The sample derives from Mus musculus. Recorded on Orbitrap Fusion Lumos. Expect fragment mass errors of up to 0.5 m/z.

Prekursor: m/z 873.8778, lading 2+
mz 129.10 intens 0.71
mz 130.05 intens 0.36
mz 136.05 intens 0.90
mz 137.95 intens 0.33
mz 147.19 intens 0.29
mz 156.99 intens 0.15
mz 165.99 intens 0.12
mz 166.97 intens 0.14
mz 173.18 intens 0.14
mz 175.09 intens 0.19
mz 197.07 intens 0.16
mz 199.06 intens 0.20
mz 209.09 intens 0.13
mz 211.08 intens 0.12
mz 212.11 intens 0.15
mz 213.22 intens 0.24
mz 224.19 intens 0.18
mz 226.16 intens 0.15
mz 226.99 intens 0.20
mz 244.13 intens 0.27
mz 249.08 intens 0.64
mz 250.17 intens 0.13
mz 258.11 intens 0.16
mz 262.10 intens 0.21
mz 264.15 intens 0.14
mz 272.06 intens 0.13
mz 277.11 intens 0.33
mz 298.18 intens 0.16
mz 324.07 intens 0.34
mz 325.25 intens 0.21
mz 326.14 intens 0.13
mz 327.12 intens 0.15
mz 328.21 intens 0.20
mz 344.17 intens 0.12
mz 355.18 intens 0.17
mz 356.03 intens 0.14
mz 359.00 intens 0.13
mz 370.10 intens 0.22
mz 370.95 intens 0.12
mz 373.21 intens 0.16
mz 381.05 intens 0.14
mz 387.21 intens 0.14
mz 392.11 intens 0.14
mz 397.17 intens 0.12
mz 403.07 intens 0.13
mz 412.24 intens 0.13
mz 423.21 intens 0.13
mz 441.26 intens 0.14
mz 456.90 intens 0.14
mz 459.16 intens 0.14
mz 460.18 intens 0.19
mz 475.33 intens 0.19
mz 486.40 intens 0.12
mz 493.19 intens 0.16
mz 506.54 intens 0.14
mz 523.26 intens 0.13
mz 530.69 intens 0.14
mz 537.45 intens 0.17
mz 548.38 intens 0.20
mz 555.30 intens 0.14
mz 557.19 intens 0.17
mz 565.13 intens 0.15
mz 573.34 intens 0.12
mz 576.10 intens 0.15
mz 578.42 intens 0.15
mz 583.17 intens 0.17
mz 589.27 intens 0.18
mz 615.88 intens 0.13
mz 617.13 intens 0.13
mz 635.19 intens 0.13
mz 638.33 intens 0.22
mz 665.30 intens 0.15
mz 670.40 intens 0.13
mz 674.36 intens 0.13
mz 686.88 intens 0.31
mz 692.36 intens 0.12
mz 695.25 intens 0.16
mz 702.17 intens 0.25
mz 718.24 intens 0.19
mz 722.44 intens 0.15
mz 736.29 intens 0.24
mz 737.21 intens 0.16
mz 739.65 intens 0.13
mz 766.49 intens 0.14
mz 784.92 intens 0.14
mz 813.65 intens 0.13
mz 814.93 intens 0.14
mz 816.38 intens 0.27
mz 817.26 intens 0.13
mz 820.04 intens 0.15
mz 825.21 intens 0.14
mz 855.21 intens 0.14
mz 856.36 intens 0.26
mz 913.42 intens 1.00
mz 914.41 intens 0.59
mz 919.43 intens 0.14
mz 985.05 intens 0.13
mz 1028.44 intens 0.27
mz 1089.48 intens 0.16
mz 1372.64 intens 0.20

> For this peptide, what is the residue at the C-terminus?
K (lysine).

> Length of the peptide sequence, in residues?
It contains 14 residues.

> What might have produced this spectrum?
#1 YLTDKDPNLS(ph)EEDK	very high, 98%

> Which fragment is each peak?
- 913.42: y8-H3PO4
- 129.10: y1-H2O
- 249.08: a2
- 277.11: b2
- 686.88: y12-H3PO4^2 or y5
- 147.19: y1
- 816.38: y7-H3PO4 or b7-NH3
- 244.13: y2-H2O
- 1028.44: y9-H3PO4
- 702.17: y6-H3PO4
- 736.29: b6
- 262.10: y2
- 1372.64: y12-H3PO4
- 718.24: b6-H2O
- 589.27: y5-H3PO4
- 493.19: b4